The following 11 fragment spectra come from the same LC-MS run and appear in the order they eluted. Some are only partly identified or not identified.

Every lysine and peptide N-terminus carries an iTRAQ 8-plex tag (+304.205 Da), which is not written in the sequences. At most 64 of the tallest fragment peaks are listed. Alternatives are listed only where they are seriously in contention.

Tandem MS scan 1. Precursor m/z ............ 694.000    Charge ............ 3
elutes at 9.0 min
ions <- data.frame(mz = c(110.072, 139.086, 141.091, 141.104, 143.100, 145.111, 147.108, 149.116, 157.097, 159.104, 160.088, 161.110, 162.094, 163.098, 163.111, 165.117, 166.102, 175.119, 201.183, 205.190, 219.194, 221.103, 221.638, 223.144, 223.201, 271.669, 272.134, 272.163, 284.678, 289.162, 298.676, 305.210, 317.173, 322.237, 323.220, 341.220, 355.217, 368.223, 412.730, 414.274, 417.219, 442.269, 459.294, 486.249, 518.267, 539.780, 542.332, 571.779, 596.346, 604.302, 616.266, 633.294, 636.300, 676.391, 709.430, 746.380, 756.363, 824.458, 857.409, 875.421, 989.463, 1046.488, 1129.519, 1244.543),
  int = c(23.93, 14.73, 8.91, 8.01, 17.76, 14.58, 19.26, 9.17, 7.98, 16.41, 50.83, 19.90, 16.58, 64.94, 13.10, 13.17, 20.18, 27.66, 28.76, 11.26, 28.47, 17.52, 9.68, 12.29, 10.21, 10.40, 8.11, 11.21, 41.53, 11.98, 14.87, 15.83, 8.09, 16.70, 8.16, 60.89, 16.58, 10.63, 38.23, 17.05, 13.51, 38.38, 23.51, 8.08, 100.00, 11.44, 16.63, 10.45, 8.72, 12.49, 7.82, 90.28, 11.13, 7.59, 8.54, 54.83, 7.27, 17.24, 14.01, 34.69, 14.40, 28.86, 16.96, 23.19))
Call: HMALDM(+15.99)GQEIDTQNR picked at isotope +1
Confidence: leaning, 80%
Competing matches: HM(+15.99)ALDMGQEIDTQNR picked at isotope +1 - doubtful, 15%
Source protein: Multifunctional fusion protein (A0A3Q1G6R5); Organism: Acanthochromis polyacanthus
Fragment ions, assuming the first: 110.072: immonium H | 175.119: y1 | 221.638: b1++ | 272.134: y2-NH3 | 289.162: y2 | 305.210: intact tag | 414.274: a1 | 417.219: y3 | 442.269: b1 | 518.267: y4 | 616.266: y5-NH3 | 633.294: y5 | 746.380: y6 | 857.409: y7-H2O | 875.421: y7

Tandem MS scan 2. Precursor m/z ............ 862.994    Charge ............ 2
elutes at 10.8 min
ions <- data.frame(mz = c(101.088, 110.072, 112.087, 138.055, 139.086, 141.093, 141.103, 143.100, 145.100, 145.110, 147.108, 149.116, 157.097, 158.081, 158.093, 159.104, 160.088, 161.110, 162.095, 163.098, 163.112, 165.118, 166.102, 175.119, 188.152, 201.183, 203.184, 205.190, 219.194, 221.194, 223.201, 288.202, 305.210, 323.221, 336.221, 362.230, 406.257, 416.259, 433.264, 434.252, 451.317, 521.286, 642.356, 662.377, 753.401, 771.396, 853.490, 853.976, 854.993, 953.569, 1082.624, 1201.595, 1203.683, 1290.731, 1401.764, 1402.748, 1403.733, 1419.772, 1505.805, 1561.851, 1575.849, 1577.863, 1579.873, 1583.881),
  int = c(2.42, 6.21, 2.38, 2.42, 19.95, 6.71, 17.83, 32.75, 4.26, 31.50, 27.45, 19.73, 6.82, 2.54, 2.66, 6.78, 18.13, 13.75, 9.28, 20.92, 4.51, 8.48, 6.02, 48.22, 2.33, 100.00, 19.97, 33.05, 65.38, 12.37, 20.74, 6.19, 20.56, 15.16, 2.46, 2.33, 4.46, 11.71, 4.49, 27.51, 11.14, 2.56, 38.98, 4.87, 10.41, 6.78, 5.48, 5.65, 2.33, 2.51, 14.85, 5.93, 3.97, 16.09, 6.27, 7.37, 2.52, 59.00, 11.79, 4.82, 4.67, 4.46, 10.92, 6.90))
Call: ESKEPEQLR picked at isotope +1
Confidence: confident, 99%
Competing matches: none found
Mods: only the fixed ones; Chemical formula: C60[13C]14H126N20[15N]2O24
Fragment ions: 112.087: immonium R-NH3 | 158.093: y1-NH3 | 175.119: y1 | 288.202: y2 | 305.210: intact tag | 406.257: a1 | 416.259: y3 | 434.252: b1 | 521.286: b2 | 642.356: y5 | 753.401: y6-H2O | 771.396: y6 | 853.490: precursor-H2O++ | 853.976: precursor-NH3++ | 953.569: b3 | 1082.624: b4 | 1203.683: y7 | 1290.731: y8 | 1419.772: b7-NH3

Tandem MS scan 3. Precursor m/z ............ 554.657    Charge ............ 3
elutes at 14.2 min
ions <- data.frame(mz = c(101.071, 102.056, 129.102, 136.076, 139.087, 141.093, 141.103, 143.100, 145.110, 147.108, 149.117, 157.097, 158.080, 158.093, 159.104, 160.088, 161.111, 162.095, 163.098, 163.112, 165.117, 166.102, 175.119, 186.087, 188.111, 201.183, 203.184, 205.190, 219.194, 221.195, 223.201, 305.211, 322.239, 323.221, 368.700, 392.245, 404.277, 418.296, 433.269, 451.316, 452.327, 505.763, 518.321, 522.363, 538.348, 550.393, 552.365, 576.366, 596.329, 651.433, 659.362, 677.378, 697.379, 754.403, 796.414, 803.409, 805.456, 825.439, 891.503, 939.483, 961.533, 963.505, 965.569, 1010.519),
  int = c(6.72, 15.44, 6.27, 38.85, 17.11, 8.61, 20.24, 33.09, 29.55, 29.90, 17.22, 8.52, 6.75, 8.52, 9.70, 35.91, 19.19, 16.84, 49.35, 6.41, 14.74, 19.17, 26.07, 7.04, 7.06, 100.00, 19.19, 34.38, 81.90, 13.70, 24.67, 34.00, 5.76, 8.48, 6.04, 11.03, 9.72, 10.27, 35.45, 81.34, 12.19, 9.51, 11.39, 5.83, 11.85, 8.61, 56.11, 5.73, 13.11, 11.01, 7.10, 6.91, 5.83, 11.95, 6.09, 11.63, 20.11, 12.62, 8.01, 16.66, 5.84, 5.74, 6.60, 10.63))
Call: QYTGANAVTK picked at isotope +1
Confidence: confident, 99%
Competing matches: none found
Mods: only the fixed ones; Chemical formula: C59[13C]14H121N19[15N]2O22; Source protein: Actin-related protein 3 (A0A3Q1F841); Organism: Acanthochromis polyacanthus
Fragment ions: 101.071: immonium Q | 136.076: immonium Y | 305.211: intact tag | 433.269: b1 | 451.316: y1 | 552.365: y2 | 596.329: b2 | 651.433: y3 | 697.379: b3 | 754.403: b4 | 825.439: b5 | 939.483: b6 | 1010.519: b7

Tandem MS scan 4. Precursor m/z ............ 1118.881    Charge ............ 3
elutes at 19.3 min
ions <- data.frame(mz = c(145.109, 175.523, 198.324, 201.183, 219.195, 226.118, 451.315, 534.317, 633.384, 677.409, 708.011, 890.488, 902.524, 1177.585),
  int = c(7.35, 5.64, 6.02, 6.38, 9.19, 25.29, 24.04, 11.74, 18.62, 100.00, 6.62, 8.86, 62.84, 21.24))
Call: TQVQEDTASSEGQNEDNNSLPQPEK picked at isotope +1
Confidence: leaning, 80%
Competing matches: anything else - doubtful, 20%
Fragment ions: 226.118: int PQ | 451.315: y1 | 534.317: b2 | 633.384: b3 | 677.409: y3 | 890.488: b5 | 902.524: y5 | 1177.585: b8

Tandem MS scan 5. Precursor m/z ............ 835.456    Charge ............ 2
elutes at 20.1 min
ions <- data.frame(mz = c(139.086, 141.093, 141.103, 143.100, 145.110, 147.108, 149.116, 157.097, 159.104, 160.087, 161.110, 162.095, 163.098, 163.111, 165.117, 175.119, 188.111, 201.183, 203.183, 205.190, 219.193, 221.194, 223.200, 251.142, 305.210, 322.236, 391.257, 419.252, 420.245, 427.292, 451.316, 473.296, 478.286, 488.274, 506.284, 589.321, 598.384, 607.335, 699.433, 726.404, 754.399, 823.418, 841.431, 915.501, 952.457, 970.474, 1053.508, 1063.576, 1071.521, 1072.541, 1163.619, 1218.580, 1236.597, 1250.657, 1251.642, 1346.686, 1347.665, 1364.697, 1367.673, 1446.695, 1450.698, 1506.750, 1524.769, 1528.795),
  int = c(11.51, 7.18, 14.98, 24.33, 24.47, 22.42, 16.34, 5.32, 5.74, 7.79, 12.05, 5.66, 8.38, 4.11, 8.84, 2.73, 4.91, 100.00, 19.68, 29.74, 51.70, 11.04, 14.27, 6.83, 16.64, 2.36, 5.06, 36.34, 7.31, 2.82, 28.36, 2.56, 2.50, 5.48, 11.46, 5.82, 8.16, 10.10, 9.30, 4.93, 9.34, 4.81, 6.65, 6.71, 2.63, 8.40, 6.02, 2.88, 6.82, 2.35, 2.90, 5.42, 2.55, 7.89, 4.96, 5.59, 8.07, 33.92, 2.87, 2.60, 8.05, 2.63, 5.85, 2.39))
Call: NSTFSETFK picked at isotope +1
Confidence: confident, 99%
Competing matches: none found
Mods: only the fixed ones; Chemical formula: C61[13C]14H117N17[15N]2O23; Source protein: Transketolase (A0A3Q1FBG6); Organism: Acanthochromis polyacanthus
Fragment ions: 305.210: intact tag | 391.257: a1 | 419.252: b1 | 451.316: y1 | 478.286: a2 | 488.274: b2-H2O | 506.284: b2 | 589.321: b3-H2O | 598.384: y2 | 607.335: b3 | 699.433: y3 | 726.404: a4 | 754.399: b4 | 823.418: b5-H2O | 841.431: b5 | 915.501: y5 | 952.457: b6-H2O | 970.474: b6 | 1053.508: b7-H2O | 1071.521: b7 | 1163.619: y7 | 1218.580: b8 | 1250.657: y8

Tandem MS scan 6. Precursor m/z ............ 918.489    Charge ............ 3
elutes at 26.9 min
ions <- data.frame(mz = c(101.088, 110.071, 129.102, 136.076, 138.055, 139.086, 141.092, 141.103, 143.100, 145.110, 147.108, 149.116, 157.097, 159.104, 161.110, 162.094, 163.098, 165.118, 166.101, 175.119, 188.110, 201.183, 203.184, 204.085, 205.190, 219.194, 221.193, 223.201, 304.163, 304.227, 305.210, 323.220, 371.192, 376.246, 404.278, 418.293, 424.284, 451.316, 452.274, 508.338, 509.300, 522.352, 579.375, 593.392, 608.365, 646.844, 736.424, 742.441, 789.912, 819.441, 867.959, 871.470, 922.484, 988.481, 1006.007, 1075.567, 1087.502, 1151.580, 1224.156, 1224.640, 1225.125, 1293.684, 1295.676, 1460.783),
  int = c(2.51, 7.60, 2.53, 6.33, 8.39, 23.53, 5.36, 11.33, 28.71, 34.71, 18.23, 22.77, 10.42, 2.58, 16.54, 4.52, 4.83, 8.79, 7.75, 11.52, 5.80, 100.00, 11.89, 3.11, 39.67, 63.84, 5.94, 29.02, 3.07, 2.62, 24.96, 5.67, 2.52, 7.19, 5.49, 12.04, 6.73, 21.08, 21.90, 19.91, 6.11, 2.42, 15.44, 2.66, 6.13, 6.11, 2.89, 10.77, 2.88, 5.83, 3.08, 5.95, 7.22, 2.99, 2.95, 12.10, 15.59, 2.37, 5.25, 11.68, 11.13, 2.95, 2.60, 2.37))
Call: FGVQADRVDQSAVGFEYAGK picked at isotope +1
Confidence: confident, 99%
Competing matches: none found
Mods: only the fixed ones; Chemical formula: C109[13C]14H190N32[15N]2O37; Source protein: Cortactin (A0A3Q1FUY5); Organism: Acanthochromis polyacanthus
Fragment ions: 136.076: immonium Y | 304.163: int VGF | 305.210: intact tag | 424.284: a1 | 451.316: y1 | 452.274: b1 | 508.338: y2 | 509.300: b2 | 579.375: y3 | 608.365: b3 | 646.844: b9++ | 736.424: b4 | 742.441: y4 | 789.912: b12++ | 867.959: b14++ | 871.470: y5 | 922.484: b6 | 1006.007: b16++ | 1075.567: y7 | 1151.580: b19++ | 1460.783: y11

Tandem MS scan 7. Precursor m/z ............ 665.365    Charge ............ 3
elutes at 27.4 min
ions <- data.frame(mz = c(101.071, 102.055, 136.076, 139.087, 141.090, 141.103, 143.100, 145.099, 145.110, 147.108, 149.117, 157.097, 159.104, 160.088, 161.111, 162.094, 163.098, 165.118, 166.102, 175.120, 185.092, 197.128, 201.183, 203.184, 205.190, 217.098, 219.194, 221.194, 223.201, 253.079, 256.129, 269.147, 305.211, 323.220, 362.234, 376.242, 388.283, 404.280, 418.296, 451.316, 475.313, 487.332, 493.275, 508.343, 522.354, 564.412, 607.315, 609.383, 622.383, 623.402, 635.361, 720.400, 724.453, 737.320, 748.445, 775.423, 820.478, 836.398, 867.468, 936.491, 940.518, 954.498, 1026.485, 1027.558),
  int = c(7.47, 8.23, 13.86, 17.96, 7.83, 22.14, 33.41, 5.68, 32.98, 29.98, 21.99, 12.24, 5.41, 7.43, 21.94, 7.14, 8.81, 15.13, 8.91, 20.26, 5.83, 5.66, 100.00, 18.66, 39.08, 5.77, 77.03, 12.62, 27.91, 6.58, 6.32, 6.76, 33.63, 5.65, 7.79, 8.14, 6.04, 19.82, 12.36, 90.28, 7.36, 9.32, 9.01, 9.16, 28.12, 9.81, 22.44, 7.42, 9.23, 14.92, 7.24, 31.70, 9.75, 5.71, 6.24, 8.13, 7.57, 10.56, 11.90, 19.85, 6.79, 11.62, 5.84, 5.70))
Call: GMGGLFSVSETTAK picked at isotope +1
Confidence: confident, 99%
Competing matches: none found
Mods: only the fixed ones; Chemical formula: C73[13C]14H145N21[15N]2O27S; Source protein: AFG3-like AAA ATPase 2 (A0A3Q1H191); Organism: Acanthochromis polyacanthus
Fragment ions: 102.055: immonium E | 305.211: intact tag | 362.234: b1 | 451.316: y1 | 493.275: b2 | 522.354: y2 | 607.315: b4 | 623.402: y3 | 720.400: b5 | 724.453: y4 | 867.468: b6 | 936.491: b7-H2O | 940.518: y6 | 954.498: b7

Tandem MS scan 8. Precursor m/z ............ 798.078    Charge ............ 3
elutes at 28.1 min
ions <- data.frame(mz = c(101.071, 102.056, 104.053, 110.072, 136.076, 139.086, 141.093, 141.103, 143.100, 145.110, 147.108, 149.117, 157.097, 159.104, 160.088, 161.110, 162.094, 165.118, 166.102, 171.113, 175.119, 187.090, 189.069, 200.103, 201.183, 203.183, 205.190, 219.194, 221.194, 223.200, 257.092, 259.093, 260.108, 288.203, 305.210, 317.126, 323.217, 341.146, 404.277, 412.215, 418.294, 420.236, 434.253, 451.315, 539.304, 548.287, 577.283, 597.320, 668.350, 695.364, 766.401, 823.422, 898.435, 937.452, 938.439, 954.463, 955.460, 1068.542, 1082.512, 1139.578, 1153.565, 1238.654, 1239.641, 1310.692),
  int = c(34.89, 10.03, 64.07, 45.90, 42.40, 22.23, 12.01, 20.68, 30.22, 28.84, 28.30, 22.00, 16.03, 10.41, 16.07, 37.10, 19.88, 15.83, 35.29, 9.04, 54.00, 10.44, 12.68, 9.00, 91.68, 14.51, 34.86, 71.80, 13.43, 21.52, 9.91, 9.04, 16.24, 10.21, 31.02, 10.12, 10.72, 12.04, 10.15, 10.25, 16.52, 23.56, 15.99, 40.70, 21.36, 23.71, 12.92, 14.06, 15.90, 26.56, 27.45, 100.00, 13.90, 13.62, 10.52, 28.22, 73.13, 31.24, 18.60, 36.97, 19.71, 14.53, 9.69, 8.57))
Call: DGAFAGMQAVALGTEEHNIR picked at isotope +1
Confidence: confident, 99%
Competing matches: none found
Mods: only the fixed ones; Chemical formula: C95[13C]7H163N30[15N]O33S; Source protein: DNA-dependent protein kinase catalytic subunit (A0A3Q1ES12); Organism: Acanthochromis polyacanthus
Fragment ions: 101.071: immonium Q | 102.056: immonium E | 104.053: immonium M | 110.072: immonium H | 171.113: int AV | 175.119: y1 | 189.069: int GM | 200.103: int QA | 259.093: int EE | 260.108: int MQ | 288.203: y2 | 305.210: intact tag | 317.126: int GMQ | 420.236: b1 | 539.304: y4 | 668.350: y5 | 695.364: b4 | 766.401: b5 | 823.422: b6 | 898.435: y7 | 937.452: y8-H2O | 938.439: y8-NH3 | 954.463: b7 | 955.460: y8 | 1068.542: y9 | 1082.512: b8 | 1139.578: y10 | 1153.565: b9 | 1238.654: y11

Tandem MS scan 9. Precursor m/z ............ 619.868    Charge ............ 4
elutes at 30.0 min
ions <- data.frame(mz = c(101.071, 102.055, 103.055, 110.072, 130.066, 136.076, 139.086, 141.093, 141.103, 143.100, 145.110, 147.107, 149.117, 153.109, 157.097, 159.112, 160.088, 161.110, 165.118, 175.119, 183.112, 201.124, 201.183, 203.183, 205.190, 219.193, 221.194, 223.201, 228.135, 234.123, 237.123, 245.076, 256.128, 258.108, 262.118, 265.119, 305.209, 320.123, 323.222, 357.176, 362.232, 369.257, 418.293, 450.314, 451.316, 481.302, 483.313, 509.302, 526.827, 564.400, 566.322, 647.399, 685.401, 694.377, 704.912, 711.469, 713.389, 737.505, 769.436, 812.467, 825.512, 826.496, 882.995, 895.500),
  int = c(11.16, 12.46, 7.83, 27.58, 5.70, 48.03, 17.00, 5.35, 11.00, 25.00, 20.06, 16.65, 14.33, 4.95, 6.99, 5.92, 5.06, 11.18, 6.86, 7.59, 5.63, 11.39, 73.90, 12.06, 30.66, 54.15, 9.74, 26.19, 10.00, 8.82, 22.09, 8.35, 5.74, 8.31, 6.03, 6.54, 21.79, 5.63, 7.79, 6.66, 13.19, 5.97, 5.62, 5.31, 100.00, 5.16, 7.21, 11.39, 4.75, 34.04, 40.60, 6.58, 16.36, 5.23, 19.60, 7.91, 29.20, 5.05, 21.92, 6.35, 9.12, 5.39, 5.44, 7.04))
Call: KVESLQDEINFLK picked at isotope +1
Confidence: fairly confident, 90%
Competing matches: KVESLQDEIN(+0.98)FLK - doubtful, 10%
Mods: only the fixed ones; Chemical formula: C91[13C]21H187N26[15N]3O32; Source protein: Vimentin like (A0A3Q1F4H9); Organism: Acanthochromis polyacanthus
Fragment ions, assuming the first: 101.071: immonium Q | 102.055: immonium E | 305.209: intact tag | 357.176: int LQD | 369.257: b1++ | 451.316: y1 | 483.313: b3++ | 526.827: b4++ | 564.400: y2 | 647.399: b6++ | 704.912: b7++ | 711.469: y3 | 737.505: b1 | 769.436: b8++ | 825.512: y4 | 882.995: b10++

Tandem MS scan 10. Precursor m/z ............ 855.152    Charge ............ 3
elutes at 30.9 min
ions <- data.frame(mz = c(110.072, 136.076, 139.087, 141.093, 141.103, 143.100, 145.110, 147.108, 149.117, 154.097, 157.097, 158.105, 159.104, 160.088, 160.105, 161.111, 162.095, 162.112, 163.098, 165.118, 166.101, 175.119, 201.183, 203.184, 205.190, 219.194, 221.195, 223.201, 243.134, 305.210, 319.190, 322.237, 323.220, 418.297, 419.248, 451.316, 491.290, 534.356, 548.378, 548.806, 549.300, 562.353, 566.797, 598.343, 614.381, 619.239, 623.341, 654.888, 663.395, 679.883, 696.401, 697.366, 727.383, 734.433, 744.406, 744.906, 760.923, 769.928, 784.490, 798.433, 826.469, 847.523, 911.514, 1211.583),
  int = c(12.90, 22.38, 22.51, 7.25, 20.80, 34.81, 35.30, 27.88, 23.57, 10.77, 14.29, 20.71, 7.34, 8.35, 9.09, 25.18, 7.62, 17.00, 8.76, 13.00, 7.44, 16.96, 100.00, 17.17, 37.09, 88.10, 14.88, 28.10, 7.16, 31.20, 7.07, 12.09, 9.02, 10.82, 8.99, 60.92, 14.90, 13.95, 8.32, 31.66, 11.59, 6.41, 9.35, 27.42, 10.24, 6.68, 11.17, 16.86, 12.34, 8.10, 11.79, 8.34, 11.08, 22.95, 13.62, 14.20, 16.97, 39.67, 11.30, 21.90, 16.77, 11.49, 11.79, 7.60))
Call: KEDDVLTELLAEM(+15.99)K picked at isotope +1
Confidence: confident, 99%
Competing matches: none found
Mods: oxidation on M13; Chemical formula: C91[13C]21H192N25[15N]3O36S; Source protein: Coronin (A0A3Q1ESE5); Organism: Acanthochromis polyacanthus
Fragment ions: 305.210: intact tag | 451.316: y1 | 491.290: b3++ | 534.356: y2-CH4SO | 548.806: b4++ | 598.343: y2 | 654.888: b6++ | 663.395: y3-CH4SO | 696.401: b7-H2O++ | 727.383: y3 | 734.433: y4-CH4SO | 760.923: b8-H2O++ | 769.928: b8++ | 798.433: y4 | 826.469: b9++ | 911.514: y5

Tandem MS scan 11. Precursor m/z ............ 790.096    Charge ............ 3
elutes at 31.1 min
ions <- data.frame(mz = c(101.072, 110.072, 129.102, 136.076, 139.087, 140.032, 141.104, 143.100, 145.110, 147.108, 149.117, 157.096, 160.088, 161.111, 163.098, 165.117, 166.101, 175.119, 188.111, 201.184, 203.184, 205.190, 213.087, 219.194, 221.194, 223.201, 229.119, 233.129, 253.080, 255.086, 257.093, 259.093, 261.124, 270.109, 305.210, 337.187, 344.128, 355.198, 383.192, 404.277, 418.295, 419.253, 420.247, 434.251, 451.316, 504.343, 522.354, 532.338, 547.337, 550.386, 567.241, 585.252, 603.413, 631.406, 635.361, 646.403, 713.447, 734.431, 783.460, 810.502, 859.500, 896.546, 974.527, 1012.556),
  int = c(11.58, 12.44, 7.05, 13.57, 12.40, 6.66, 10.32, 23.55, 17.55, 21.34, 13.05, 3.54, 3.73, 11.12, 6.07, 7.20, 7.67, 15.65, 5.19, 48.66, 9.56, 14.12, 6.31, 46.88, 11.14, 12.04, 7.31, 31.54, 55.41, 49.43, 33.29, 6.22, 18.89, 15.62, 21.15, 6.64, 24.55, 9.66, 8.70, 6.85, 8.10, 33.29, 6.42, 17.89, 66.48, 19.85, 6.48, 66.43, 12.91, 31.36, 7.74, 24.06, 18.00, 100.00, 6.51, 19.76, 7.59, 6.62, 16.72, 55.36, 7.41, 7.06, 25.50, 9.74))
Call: NLVPMDPN(+0.98)GLSDPYVK
Confidence: leaning, 80%
Competing matches: NLVPMDPNGLSDPYVK picked at isotope +1 - doubtful, 10%
Fragment ions, assuming the first: 136.076: immonium Y | 270.109: int PN(+0.98)G | 305.210: intact tag | 344.128: int PMD | 383.192: int PN(+0.98)GL | 419.253: b1 | 451.316: y1 | 504.343: a2 | 532.338: b2 | 550.386: y2 | 585.252: int PN(+0.98)GLSD | 603.413: a3 | 631.406: b3 | 713.447: y3 | 810.502: y4 | 859.500: b5 | 974.527: b6 | 1012.556: y6

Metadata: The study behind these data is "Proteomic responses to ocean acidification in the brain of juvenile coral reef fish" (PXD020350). The sample was sourced from Acanthochromis polyacanthus. Recorded for this sample: material: whole brain; time: juvenile, 5 weeks old; extract: protein, tryptic peptides, SCX fractionated; mixed channels: control and elevated CO2 (short-term, long-term, inter-generational) for sensitive and tolerant parental phenotypes. The peptides come from proteins digested with trypsin. The peptides were measured on Q Exactive HF.